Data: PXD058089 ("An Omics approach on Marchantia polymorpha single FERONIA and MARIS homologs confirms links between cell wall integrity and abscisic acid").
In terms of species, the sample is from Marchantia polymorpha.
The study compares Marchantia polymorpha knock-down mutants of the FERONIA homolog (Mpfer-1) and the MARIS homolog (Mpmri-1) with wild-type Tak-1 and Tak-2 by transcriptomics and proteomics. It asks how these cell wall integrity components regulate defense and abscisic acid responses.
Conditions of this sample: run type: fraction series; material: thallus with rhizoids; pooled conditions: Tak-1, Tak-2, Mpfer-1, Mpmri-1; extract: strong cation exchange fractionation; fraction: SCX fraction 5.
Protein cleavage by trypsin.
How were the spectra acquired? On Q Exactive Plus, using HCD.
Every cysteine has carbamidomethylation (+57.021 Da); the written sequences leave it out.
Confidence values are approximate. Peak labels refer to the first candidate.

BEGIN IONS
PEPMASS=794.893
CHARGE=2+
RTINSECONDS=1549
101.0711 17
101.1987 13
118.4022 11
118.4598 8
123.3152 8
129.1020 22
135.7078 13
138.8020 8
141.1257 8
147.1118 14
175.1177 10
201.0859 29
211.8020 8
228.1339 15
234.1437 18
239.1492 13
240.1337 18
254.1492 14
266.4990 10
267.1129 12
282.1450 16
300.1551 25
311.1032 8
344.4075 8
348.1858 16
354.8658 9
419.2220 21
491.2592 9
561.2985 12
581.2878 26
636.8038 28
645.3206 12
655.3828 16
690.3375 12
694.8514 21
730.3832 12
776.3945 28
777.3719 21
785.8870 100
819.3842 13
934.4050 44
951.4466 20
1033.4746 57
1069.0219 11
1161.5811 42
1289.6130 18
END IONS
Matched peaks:
101.0711 → Q immonium
129.1020 → y1-H2O
147.1118 → y1
201.0859 → b2
228.1339 → internal VQ
234.1437 → y2
282.1450 → b3-H2O
300.1551 → b3
348.1858 → y3
419.2220 → y4
561.2985 → y6
581.2878 → y11²⁺
636.8038 → y12-NH3²⁺
645.3206 → y12²⁺
655.3828 → b6
690.3375 → y7
694.8514 → y13²⁺
785.8870 → precursor-H2O²⁺
819.3842 → y8
934.4050 → y9
1033.4746 → y10
1161.5811 → y11
1289.6130 → y12
Peptide: EAVQKVDEEAAANSK
Confidence: very high, 99%
Calculated mass: 1587.7740 Da
Explained intensity: 68%
Backbone bonds with an ion: 12 of 14
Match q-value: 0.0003
Observed mass: 1587.771 Da